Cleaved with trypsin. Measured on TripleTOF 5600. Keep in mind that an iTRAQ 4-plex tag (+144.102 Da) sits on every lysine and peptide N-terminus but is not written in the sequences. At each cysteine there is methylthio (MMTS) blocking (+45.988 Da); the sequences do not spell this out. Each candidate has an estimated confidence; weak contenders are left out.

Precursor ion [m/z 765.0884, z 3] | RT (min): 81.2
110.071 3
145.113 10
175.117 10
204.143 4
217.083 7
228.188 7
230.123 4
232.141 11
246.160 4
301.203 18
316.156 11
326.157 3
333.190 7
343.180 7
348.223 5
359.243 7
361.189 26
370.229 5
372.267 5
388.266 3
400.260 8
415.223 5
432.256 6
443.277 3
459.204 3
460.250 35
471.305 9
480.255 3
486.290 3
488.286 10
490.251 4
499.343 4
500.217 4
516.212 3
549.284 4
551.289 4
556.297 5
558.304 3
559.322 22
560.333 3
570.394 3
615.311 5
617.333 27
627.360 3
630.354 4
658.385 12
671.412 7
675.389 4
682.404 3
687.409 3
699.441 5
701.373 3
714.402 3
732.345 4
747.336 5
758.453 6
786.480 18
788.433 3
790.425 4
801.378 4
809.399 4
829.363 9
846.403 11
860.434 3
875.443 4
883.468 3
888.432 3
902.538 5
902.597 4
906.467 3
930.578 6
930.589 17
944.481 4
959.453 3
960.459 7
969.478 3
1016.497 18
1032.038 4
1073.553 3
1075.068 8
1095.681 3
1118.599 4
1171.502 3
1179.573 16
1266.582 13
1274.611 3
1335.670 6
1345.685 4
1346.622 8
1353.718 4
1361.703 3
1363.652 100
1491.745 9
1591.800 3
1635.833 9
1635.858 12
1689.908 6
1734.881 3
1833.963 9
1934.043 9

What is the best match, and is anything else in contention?
SEVVVKPSYGLNDEEIAR
Confidence: 0.99
Other contenders: none close

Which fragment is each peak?
175.117,y1+
204.143,a1+
232.141,b1+
246.160,y2+
333.190,a2+
359.243,y3+
361.189,b2+
432.256,a3+
460.250,b3+
488.286,y4+
559.322,b4+
617.333,y5+
630.354,b9-H2O++
658.385,b5+
732.345,y6+
829.363,y7-NH3+
846.403,y7+
902.597,a6+
930.589,b6+
1016.497,y9+
1179.573,y10+
1266.582,y11+
1346.622,y12-NH3+
1363.652,y12+
1635.833,y13+
1734.881,y14+
1833.963,y15+

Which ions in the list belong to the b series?
b1, b2, b3, b4, b5 and b6.

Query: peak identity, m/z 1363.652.
The ion at m/z 1363.652 is y12+, corresponding to the last 12 residues (PSYGLNDEEIAR), charge 1+.

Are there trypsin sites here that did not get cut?
It has none.

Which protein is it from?
Chaperone protein HscA homolog (hscA, B5ENY5), residues 497 to 514.